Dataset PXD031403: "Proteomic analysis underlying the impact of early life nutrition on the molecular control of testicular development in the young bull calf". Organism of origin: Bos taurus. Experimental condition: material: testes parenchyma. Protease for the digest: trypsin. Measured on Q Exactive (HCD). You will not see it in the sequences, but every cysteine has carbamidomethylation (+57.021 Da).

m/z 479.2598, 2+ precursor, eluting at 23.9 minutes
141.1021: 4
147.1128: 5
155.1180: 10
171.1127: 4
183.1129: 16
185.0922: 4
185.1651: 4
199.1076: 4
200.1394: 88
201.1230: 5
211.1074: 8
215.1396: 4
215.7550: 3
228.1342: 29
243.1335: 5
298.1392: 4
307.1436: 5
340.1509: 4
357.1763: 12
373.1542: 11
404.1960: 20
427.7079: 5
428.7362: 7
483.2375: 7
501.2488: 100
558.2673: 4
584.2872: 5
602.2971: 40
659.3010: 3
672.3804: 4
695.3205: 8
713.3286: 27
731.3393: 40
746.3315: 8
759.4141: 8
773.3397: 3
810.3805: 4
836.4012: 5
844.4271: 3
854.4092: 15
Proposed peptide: TPSGNLVNR, 90%
Calculated mass: 956.5039 Da | Error: +1.2 ppm | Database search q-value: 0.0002 | Source protein: Multidrug resistance-associated protein 1 (ABCC1, Q8HXQ5) | Observed mass: 956.505 Da | Residues whose order the peaks leave open: G4-R9
Fragment annotation:
* 171.1127 = a2
* 199.1076 = b2
* 428.7362 = y8++
* 672.3804 = y6
* 759.4141 = y7
Probably mixed in: NLETPPCK [z=2] - y1 147.1128, b2 228.1342, y2 307.1436, b3 357.1763, y3 404.1960, y4 501.2488, y5 602.2971, y6 731.3393, y7 844.4271